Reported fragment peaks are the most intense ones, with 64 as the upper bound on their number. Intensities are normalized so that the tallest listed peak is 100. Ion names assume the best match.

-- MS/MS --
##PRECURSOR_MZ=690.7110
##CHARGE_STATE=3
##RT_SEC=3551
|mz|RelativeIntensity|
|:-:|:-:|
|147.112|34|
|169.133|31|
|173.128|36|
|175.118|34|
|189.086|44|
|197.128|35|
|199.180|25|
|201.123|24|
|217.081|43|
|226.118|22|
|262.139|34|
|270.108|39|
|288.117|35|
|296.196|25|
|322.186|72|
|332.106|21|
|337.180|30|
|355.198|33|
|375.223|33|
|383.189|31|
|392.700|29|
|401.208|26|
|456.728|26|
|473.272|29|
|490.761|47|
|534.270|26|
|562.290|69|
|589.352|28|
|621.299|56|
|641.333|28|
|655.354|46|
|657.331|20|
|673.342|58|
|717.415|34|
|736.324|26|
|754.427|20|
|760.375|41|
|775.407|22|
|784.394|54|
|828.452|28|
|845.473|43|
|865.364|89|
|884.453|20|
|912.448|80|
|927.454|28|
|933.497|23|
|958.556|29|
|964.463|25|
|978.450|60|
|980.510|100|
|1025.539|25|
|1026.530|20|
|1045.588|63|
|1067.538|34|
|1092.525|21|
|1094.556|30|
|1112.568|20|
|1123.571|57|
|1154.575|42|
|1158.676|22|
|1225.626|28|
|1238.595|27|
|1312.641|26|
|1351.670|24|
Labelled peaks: 147.112 y1+ +K; 262.139 y2+ +D; 375.223 y3+ +I; 589.352 y5+ +TI; 717.415 y6+ +Q; 845.473 y7+ +Q; 958.556 y8+ +L; 1045.588 y9+ +S; 1158.676 y10+ +L; 655.354 b5+; 784.394 b6+ +E; 392.700 b6++; 912.448 b7+ +Q; 456.728 b7++; 1025.539 b8+ +L; 1112.568 b9+ +S; 828.452 y7-NH3+; 1094.556 b9-H2O+; 884.453 a7+
Call: IREQQEQLSLQQTIIDK
Probability: 0.99
Molecular formula: C88H152N26O31
Monoisotopic mass: 2069.1117 Da
Error: -0.2 ppm
From protein: TRAF family member-associated NF-kappa-B activator (TANK, Q92844)
Location: 41-57
Order taken from the database: I1-Q5, T13-I14
Probable co-eluting peptide: SEDSGIGLSASSPELSEHLR/3 at m/z 691.00, with 175.118 y1+; 217.081 b2+; 332.106 b3+; 641.333 y5+; 980.510 y8+; 1154.575 y10+; 1312.641 y12+

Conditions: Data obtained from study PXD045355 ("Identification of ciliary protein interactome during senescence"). Species of origin: Homo sapiens. Recorded for this sample: strain: RPTEC/TERT1; material: renal proximal tubular epithelial cells; genotype: APEX2 only; extract: streptavidin enrichment of biotinylated proteins. Digestion of the proteins employed trypsin. For these measurements the instrument was Q Exactive.